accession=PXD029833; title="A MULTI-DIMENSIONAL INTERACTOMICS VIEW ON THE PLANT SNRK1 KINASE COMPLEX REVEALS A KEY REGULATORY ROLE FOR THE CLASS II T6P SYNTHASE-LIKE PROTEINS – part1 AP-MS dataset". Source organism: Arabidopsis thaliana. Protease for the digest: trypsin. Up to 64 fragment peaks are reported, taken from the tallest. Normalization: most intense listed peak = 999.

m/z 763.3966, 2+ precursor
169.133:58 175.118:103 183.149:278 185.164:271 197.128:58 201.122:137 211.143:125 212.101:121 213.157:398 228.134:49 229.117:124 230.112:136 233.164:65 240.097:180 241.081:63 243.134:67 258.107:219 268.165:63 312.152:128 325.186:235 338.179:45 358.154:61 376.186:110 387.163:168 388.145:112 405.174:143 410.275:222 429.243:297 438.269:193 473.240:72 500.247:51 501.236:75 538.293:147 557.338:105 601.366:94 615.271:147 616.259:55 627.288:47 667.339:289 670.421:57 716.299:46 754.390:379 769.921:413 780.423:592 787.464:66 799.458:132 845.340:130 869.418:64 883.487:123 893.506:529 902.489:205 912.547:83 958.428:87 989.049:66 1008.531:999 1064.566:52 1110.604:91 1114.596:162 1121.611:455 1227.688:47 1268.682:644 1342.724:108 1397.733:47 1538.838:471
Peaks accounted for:
* 175.118 = y1
* 338.179 = y2
* 538.293 = y4
* 667.339 = y5
* 780.423 = y6
* 893.506 = y7
* 1008.531 = y8
* 1121.611 = y9
* 1268.682 = y10
* 1397.733 = y11
* 258.107 = b2
* 405.174 = b3
* 240.097 = b2-18
* 241.081 = b2-17
* 387.163 = b3-18
* 388.145 = b3-17
* 500.247 = b4-18
* 501.236 = b4-17
* 615.271 = b5-18
* 616.259 = b5-17
* 230.112 = a2
* 754.390 = precursor-18^2+
* 201.122 = internal TV
* 229.117 = internal ID
* 243.134 = internal IE
* 376.186 = internal FID
First choice: QEFIDIIETVYR, confident, 99%
Modifications: none
Formula: C70H108N16O22
Monoisotopic mass: 1524.7824 Da
Intensity explained: 53%
Cleavages seen: 10 of 11
Order not fixed by the main ion series: T9-V10